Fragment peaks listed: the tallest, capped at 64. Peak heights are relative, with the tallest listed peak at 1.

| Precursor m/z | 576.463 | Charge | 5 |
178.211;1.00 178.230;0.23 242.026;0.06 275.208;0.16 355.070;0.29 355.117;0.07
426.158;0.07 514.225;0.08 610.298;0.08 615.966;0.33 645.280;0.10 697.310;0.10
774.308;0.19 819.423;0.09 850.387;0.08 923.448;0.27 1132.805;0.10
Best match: AQDGAAMEMQPLK(gg)SEEGGDGDEKDKK
Probability correct: 55%
Neutral mass: 2877.279 Da
Labelled peaks: 615.966 = y16(3+), 923.448 = y16(2+), 774.308 = b8, 275.208 = y2, 645.280 = y12-NH3(2+), 697.310 = y13(2+), 819.423 = y7, 514.225 = b6, 426.158 = b5-NH3

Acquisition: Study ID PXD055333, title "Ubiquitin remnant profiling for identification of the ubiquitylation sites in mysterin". The biological material was derived from Homo sapiens. Sample conditions: strain: HEK293T; material: cells; genotype: mysterin RING finger and RZ finger mutant (H4014N/H4509A) overexpression; extract: K-ε-GG ubiquitin remnant peptide enrichment. Digestion protease: trypsin. Instrument: Orbitrap Fusion Lumos; fragmentation: HCD.